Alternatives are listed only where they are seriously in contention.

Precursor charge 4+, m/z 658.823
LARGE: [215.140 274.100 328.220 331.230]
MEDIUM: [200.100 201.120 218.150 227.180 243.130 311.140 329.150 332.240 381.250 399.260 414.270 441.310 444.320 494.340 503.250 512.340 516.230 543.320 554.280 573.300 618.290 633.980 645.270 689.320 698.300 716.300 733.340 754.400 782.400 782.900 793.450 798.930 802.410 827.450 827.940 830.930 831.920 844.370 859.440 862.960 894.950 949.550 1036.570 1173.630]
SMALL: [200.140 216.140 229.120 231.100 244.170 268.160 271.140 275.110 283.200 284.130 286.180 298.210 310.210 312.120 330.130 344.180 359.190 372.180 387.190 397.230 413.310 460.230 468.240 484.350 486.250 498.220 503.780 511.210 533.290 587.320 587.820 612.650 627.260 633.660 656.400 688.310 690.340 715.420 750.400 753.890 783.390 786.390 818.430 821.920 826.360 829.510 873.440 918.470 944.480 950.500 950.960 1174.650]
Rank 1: TGDLEEAQAGPGSM(+15.99)VHSGVHIEGPLK
Confidence in the match: 0.99
Monoisotopic mass: 2631.2599 Da
Explained intensity: 40%
Bonds covered: 17 of 25
Organism: Rattus norvegicus
Precursor neutral mass: 2631.263 Da
Interpreted peaks:
b3	274.10
y16^2	830.93
y17^2	859.44
y4	414.27
y18^2	894.95
y16^3	554.28
y16-CH4SO^2	798.93
b6	645.27
y10	1036.57
y5	543.32
y15^2 iso1	782.90
y11	1173.63
b5	516.23
y18-CH4SO^2	862.96
y15^2	782.40
b8	844.37
b7	716.30
y17^3	573.30
b7-H2O	698.30
y7	793.45
y9	949.55
y15-CH4SO^2	750.40
b6-H2O	627.26
a4	359.19
b4	387.19
b8-H2O	826.36
y16-H2O^2	821.92
y6	656.40
AQA internal	271.14
y14^2	753.89
y11^2 iso1	587.82
b5-H2O	498.22
y7^2	397.23
EEA-H2O internal	312.12
y11^2	587.32
EEA internal	330.13
a7	688.31

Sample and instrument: The specimen is from Rattus norvegicus. The study compares the hepatotoxicity of 3-n-butylphthalide and its major metabolites in primary human and rat hepatocytes, and maps covalent protein adducts formed by the reactive metabolite 3-OH-NBP. It also tests whether glutathione or N-acetylcysteine reduces these adducts. The single deposited run appears to be a control sample from rat hepatocytes. The peptides result from digestion with trypsin. Instrument used: Q Exactive HF-X.